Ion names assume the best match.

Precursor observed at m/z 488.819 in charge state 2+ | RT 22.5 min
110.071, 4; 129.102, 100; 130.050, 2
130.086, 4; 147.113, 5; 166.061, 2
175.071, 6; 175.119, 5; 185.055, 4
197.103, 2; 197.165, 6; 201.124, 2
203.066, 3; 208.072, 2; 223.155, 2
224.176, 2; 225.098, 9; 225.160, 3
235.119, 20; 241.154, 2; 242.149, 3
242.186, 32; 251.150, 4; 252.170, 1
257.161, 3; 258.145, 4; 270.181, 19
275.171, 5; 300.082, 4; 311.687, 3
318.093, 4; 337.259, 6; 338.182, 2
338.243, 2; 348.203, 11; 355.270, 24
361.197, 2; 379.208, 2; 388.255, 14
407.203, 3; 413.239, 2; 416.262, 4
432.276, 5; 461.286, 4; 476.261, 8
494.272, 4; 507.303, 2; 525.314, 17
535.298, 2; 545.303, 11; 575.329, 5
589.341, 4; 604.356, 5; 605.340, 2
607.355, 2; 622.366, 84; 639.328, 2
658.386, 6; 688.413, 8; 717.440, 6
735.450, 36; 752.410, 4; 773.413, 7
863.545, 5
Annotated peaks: 129.102 = y(1)-H2O, 622.366 = y(5), 735.450 = y(6), 242.186 = b(2), 355.270 = b(3), 235.119 = internal PH, 525.314 = y(4), 388.255 = y(3), 348.203 = internal IPH, 476.261 = internal PHLQ, 337.259 = b(3)-H2O, 147.113 = y(1), 863.545 = y(7), 432.276 = y(7)++, 275.171 = y(2), 461.286 = internal IPHL, 251.150 = internal HL, 110.071 = imm. H, 258.145 = y(2)-NH3, 130.086 = y(1)-NH3, 225.160 = b(2)-NH3, 257.161 = y(2)-H2O, 311.687 = y(5)++, 242.149 = internal LQ, 605.340 = y(5)-NH3, 224.176 = b(2)-H2O, 379.208 = internal HLQ, 338.243 = b(3)-NH3, 507.303 = y(4)-H2O, 223.155 = internal HL-CO
Putative peptide: LKIPHLQK (prob. 99%)
PTMs: none
Molecular formula: C46H81N13O10
Theoretical neutral mass: 975.6229 Da
Intensity explained: 74%
Backbone bonds with an ion: 7 of 7
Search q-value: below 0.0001
Protein match: Titin (TTN, Q8WZ42)
Residues: 18590-18597
Measured neutral mass: 975.623 Da

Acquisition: Taxonomy: Homo sapiens. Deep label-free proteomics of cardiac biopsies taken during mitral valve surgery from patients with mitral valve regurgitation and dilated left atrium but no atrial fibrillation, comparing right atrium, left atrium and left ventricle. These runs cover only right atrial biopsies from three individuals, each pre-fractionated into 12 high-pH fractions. Sample conditions: material: right atrium biopsy; clinical group: mitral valve regurgitation; fraction: 5. The proteins underwent trypsin digestion. Fragment spectra were generated by HCD and measured on Q Exactive.